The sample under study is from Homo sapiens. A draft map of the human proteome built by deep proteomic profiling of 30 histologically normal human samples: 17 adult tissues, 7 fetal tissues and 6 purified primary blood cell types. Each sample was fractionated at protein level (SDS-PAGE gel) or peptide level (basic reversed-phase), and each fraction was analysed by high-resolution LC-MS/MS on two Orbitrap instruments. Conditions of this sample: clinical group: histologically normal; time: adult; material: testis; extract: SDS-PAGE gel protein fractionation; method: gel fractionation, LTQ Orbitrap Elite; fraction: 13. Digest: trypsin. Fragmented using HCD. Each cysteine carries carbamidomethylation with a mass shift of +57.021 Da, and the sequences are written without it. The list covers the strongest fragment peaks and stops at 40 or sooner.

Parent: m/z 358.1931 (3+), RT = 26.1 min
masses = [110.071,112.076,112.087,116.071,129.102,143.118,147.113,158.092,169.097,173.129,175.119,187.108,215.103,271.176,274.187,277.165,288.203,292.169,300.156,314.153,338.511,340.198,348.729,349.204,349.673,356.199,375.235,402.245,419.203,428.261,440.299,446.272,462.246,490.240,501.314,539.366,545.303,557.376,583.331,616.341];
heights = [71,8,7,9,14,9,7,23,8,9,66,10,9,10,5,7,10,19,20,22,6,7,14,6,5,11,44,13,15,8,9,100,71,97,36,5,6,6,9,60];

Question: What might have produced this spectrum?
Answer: [+42.0106]-RYGAHASLR
Estimated probability: 99%
Also possible: none found

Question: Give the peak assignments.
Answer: imm H = 110.071, imm R-17 = 112.087, y1-17 = 158.092, y1 = 175.119, y2-17 = 271.176, y2 = 288.203, y5(2+) = 292.169, b5(2+) = 314.153, b6(2+) = 349.673, y7(2+) = 356.199, y3 = 375.235, b3 = 419.203, y4-18 = 428.261, y4 = 446.272, a4 = 462.246, b4 = 490.240, y5 = 583.331

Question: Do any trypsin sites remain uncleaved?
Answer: Count: 1. Location: after R1.

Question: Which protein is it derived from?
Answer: Olfactomedin-like protein 3 (OLFML3, Q9NRN5), residues 368 to 376.